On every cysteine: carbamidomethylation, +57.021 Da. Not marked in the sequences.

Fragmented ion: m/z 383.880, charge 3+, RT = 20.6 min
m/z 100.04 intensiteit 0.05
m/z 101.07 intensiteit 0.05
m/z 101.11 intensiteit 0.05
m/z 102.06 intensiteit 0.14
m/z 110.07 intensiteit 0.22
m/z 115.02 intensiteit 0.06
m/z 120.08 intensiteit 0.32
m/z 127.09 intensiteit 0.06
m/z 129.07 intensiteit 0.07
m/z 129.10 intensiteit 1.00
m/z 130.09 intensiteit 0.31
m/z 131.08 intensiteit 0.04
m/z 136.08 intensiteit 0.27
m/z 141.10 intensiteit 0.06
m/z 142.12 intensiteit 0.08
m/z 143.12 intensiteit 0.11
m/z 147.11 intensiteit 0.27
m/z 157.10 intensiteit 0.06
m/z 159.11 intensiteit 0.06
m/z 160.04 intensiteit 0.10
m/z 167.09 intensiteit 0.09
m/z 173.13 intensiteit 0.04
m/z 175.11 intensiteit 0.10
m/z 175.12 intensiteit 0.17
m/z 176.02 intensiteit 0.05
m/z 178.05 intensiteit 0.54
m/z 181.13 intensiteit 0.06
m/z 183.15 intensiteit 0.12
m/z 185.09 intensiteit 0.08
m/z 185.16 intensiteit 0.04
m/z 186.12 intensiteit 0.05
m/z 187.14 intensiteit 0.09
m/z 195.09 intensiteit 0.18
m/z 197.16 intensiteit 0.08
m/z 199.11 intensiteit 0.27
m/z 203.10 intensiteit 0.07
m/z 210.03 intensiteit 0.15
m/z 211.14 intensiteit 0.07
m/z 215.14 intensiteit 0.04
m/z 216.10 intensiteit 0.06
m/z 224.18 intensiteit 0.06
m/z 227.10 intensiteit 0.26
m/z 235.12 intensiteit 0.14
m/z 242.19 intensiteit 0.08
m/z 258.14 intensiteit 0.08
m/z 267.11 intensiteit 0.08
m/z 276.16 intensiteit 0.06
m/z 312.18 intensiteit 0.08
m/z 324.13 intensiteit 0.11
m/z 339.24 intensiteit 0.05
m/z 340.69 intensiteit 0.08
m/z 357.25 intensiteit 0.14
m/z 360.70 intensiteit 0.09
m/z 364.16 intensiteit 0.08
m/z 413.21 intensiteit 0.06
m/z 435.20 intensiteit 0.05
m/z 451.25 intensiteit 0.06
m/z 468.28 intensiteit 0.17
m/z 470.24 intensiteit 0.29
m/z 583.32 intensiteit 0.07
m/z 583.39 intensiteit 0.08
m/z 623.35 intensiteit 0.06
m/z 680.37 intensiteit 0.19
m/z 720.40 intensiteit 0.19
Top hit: ITTNPHEPLK - 99%
Matched intensity: 36%; Neutral mass: 1148.618 Da
Annotation: 101.11 = K immonium; 102.06 = E immonium; 110.07 = H immonium; 129.10 = y1-H2O; 130.09 = y1-NH3; 147.11 = y1; 187.14 = a2; 215.14 = b2; 242.19 = y2-H2O; 312.18 = y5^2+; 339.24 = y3-H2O; 357.25 = y3; 360.70 = y6^2+; 468.28 = y4-H2O; 623.35 = y5; 720.40 = y6

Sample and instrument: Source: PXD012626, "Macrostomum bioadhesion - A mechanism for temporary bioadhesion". Species sampled: Macrostomum lignano. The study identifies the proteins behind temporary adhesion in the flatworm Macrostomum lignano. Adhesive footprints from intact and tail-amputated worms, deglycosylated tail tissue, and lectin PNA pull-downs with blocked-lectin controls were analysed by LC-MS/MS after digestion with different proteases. Footprint, tail tissue or PNA pull-down proteins reduced (DTT), alkylated (iodoacetamide), digested with trypsin, chymotrypsin, V8, LysC or LysN, ZipTip C18 cleanup; nano-HPLC C18 column coupled to Q Exactive. Experimental condition: strain: DV1; material: adhesive footprints. Protease for the digest: trypsin. The spectra come from Q Exactive, and fragmentation was by HCD.